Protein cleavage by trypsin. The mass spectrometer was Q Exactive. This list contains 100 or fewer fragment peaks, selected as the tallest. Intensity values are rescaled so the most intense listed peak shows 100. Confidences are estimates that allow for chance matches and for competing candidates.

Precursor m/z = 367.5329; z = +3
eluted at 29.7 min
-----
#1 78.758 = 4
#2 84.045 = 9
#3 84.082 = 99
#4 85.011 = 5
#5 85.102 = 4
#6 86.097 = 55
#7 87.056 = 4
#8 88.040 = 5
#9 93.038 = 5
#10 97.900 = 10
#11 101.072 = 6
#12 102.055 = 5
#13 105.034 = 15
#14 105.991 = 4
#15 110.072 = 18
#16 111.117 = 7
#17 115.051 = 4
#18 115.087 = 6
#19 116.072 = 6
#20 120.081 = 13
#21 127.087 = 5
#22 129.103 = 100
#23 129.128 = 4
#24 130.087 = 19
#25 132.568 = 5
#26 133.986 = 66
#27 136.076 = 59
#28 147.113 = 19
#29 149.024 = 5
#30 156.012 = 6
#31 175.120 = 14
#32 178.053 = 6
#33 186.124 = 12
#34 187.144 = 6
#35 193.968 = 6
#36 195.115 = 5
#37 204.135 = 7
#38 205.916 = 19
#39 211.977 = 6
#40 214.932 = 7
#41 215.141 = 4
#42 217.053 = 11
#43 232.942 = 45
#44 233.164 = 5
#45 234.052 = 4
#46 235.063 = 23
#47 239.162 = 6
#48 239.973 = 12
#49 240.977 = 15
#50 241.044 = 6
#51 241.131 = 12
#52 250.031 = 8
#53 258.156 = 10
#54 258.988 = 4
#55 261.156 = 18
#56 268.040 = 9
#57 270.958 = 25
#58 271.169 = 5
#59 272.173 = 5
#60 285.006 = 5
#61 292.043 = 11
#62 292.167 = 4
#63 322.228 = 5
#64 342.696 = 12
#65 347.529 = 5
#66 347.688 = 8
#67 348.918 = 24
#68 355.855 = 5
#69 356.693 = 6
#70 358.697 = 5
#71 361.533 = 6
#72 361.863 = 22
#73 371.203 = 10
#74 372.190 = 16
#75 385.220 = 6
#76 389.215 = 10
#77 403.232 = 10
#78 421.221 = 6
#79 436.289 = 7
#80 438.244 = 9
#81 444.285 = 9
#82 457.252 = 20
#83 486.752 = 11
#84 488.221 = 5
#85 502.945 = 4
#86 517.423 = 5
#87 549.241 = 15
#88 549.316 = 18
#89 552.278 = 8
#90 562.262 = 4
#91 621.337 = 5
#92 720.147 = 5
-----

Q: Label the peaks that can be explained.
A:
m/z 147.113: y1 +K
m/z 204.135: y2 +G
m/z 261.156: y3 +G
m/z 389.215: y4 +Q
m/z 552.278: y5 +Y
m/z 258.156: b2 +TR
m/z 421.221: b3 +Y
m/z 549.316: b4 +K
m/z 356.693: b5^2 +Y
m/z 129.103: y1-H2O
m/z 130.087: y1-NH3
m/z 186.124: y2-H2O
m/z 371.203: y4-H2O
m/z 372.190: y4-NH3
m/z 241.131: b2-NH3
m/z 347.688: b5-H2O^2
m/z 361.533: precursor-H2O^3
m/z 84.045: immonium Q-NH3
m/z 84.082: immonium K-NH3
m/z 101.072: immonium Q
m/z 136.076: immonium Y

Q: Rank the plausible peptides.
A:
* TRYKYQGGK, probability 99%

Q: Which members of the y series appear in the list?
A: y1, y2, y3, y4 and y5.

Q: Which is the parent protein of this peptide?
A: Myrosinase 2 (TGG2, Q9C5C2), residues 273 to 281; the same sequence is also encoded elsewhere (other genes: 4).